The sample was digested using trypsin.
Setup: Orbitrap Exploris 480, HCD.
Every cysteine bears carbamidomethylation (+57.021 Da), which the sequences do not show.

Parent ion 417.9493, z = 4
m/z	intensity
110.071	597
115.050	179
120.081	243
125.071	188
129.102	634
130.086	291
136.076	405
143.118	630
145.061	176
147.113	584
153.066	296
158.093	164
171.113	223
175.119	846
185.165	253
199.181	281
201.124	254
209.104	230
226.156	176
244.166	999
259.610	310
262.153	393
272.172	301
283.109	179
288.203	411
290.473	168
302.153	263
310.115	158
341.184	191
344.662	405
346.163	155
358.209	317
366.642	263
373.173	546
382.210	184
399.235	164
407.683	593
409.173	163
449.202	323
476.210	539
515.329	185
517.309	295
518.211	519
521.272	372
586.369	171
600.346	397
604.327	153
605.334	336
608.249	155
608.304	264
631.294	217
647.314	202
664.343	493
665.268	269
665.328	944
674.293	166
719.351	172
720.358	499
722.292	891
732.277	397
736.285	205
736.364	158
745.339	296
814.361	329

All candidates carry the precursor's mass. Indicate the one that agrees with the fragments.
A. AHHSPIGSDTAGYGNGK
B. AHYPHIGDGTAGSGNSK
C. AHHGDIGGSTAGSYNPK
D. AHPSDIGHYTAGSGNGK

AHHGDIGGSTAGSYNPK, listed as C. How many b and y ions does each candidate match? 3 for A, 3 for B, 15 for C and 2 for D.

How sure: 0.99
Peak assignments:
y1+: 147.113
y2+: 244.166
y3+: 358.209
y4+: 521.272
y5+: 608.304
y6+: 665.328
y7+: 736.364
b2+: 209.104
b3+: 346.163
b5+: 518.211
b5++: 259.610
b6+: 631.294
b7++: 344.662
b8+: 745.339
b8++: 373.173
y1-H2O+: 129.102
y1-NH3+: 130.086
y2-H2O+: 226.156
y3-NH3+: 341.184
y6-H2O+: 647.314
b9-H2O+: 814.361
b9-H2O++: 407.683
internal GG: 115.050
internal IG-CO: 143.118
internal GS: 145.061
internal IG: 171.113
internal HGD: 310.115
H immonium: 110.071
Y immonium: 136.076